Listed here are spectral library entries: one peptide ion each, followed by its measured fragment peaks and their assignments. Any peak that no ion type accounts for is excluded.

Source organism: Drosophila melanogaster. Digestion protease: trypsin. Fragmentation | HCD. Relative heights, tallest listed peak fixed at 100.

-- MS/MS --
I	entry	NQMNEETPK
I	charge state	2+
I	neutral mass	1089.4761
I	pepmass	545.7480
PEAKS
[129.10, 25] y1-H2O
[147.11, 23] y1
[226.08, 47] b2-NH3
[226.16, 18] y2-H2O
[243.11, 59] b2
[244.17, 100] y2
[345.21, 29] y3
[474.26, 17] y4
[585.29, 36] y5-H2O
[700.32, 17] y6-NH3
[717.35, 63] y6
[848.39, 82] y7
Conf.: 99%

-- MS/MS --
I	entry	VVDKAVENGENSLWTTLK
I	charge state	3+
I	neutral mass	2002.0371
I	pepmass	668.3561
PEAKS
[102.06, 22] E immonium
[129.10, 38] y1-H2O
[130.09, 18] y1-NH3
[147.11, 34] y1
[159.09, 32] W immonium
[171.15, 97] a2
[199.15, 33] b2
[202.08, 9] NS internal
[244.13, 14] DK internal
[260.20, 20] y2
[314.17, 9] b3
[315.17, 12] DKA internal
[361.25, 25] y3
[414.24, 12] VDKA internal
[462.29, 46] y4
[513.31, 20] b5
[612.37, 17] b6
[648.37, 100] y5
[741.42, 15] b7
[761.46, 40] y6
[845.44, 12] y15^2+
[848.49, 44] y7
[945.51, 10] y8-NH3
[962.53, 56] y8
Conf.: 99%

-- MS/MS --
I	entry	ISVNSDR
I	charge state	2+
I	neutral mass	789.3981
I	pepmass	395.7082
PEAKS
[158.09, 2] y1-NH3
[159.11, 23] SV-CO internal
[173.13, 21] a2
[175.12, 19] y1
[183.11, 3] b2-H2O
[187.11, 7] SV internal
[201.12, 18] b2
[214.12, 2] VN internal
[282.18, 2] b3-H2O
[360.15, 2] y3-NH3
[377.18, 8] y3
[474.20, 6] y4-NH3
[491.22, 36] y4
[573.26, 2] y5-NH3
[590.29, 52] y5
[659.31, 6] y6-H2O
[660.30, 4] y6-NH3
[677.32, 100] y6
Conf.: 99%